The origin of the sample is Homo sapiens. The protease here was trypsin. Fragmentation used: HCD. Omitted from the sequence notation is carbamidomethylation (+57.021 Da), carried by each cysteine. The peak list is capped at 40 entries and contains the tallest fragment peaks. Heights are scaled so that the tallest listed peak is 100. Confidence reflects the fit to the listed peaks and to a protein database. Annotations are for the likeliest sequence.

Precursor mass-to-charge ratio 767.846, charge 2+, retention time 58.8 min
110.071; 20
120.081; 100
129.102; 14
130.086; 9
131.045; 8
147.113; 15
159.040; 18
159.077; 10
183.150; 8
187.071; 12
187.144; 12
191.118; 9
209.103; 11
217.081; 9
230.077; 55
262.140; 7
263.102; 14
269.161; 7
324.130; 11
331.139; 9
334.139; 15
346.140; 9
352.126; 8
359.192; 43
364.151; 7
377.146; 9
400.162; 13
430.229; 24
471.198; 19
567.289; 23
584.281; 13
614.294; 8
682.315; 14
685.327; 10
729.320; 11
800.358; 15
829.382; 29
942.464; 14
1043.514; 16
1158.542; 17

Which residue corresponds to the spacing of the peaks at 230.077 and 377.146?
The observed gap, 147.069, agrees with the residue mass of phenylalanine (F), 147.068.

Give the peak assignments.
147.113 (y1), 262.140 (y2), 359.192 (y3), 430.229 (y4), 567.289 (y5), 682.315 (y6), 829.382 (y7), 942.464 (y8), 1043.514 (y9), 1158.542 (y10), 159.040 (b1), 230.077 (b2), 377.146 (b3), 129.102 (y1-H2O), 130.086 (y1-NH3), 131.045 (a1), 209.103 (int(HA)), 217.081 (int(DT)), 263.102 (int(FD)), 324.130 (int(DHA)), 334.139 (int(AFD)), 346.140 (int(FDT-H2O)), 364.151 (int(FDT)), 400.162 (int(FDH)), 471.198 (int(FDHA)), 110.071 (Imm-H), 120.081 (Imm-F)

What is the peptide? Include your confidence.
1) (+43.01)-DAFDTLFDHAPDK (confidence 99%)

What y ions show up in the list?
y1, y2, y3, y4, y5, y6, y7, y8, y9 and y10.

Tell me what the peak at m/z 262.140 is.
What appears at m/z 262.140 is y2, namely the last 2 residues (DK), charge 1+.

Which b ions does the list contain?
b1, b2 and b3.

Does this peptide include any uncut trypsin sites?
Zero.